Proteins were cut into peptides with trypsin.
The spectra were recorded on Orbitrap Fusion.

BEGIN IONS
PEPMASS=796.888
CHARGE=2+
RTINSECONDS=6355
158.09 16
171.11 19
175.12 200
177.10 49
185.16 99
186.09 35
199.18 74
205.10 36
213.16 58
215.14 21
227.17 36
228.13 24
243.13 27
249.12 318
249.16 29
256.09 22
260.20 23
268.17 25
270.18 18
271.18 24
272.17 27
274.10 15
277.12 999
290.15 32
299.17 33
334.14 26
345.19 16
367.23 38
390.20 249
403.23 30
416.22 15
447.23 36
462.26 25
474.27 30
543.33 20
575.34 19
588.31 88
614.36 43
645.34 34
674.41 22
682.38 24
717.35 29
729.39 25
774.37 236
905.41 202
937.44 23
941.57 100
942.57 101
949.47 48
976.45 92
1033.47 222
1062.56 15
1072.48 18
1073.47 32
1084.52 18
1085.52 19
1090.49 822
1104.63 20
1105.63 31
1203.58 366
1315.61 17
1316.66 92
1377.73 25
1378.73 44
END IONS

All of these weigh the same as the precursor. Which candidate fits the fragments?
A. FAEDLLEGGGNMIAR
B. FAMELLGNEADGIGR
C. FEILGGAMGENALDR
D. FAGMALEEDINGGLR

Answer: C (FEILGGAMGENALDR).

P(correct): 99%
Peak identities: y1 = 175.12 | y2 = 290.15 | y3 = 403.23 | y4 = 474.27 | y5 = 588.31 | y6 = 717.35 | y7 = 774.37 | y8 = 905.41 | y9 = 976.45 | y10 = 1033.47 | y11 = 1090.49 | y12 = 1203.58 | y13 = 1316.66 | b2 = 277.12 | b3 = 390.20 | y1-NH3 = 158.09 | y11-H2O = 1072.48 | y11-NH3 = 1073.47 | a2 = 249.12 | int. LG = 171.11 | int. IL-CO = 199.18 | int. EI-CO = 215.14 | int. IL = 227.17 | int. LGG = 228.13 | int. EI = 243.13 | int. NAL = 299.17
Another precursor seems to contribute: VLGSEYPGIVISDIK (2+, m/z 795.44): b2 = 213.16 | y2 = 260.20 | b3 = 270.18 | y4 = 462.26 | y5 = 575.34 | y6 = 674.41 | y9 = 941.57 | y10 = 1104.63 | y13 = 1377.73